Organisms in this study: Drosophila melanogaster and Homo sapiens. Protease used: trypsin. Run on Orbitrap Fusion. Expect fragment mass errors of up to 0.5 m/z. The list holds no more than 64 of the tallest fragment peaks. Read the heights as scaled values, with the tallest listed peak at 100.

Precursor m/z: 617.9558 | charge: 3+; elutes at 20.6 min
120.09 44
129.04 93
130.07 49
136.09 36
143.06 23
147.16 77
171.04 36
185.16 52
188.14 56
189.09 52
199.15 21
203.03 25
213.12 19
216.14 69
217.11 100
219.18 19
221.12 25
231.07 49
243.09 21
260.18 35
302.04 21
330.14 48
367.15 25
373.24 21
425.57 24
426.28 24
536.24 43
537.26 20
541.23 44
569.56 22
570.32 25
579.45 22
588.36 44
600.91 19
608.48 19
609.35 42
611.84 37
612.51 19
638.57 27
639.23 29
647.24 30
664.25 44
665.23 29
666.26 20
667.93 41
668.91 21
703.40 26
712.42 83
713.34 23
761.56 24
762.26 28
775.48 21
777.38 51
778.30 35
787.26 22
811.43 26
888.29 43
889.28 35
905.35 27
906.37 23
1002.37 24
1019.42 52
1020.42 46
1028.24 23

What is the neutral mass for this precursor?
Taking the proton mass 1.00728 off the m/z and then multiplying by 3 gives 1850.846 Da.

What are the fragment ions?
541.23 -> y4+, 1028.24 -> y8+, 588.36 -> y9++, 426.28 -> y10+++, 712.42 -> y11++, 762.26 -> y12++, 217.11 -> b2+, 330.14 -> b3+, 775.48 -> b13++, 579.45 -> y9-H2O++, 703.40 -> y11-H2O++, 199.15 -> b2-H2O+, 647.24 -> b11-H2O++, 302.04 -> a3+, 639.23 -> y5-NH3+ or y10++, 120.09 -> imm. F

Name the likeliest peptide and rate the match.
SEIVFTFNEEDHTQR [near certain]

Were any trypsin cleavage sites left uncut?
There are none.

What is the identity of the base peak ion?
That peak, m/z 217.11, is b2+: the first 2 residues (SE), charge 1+.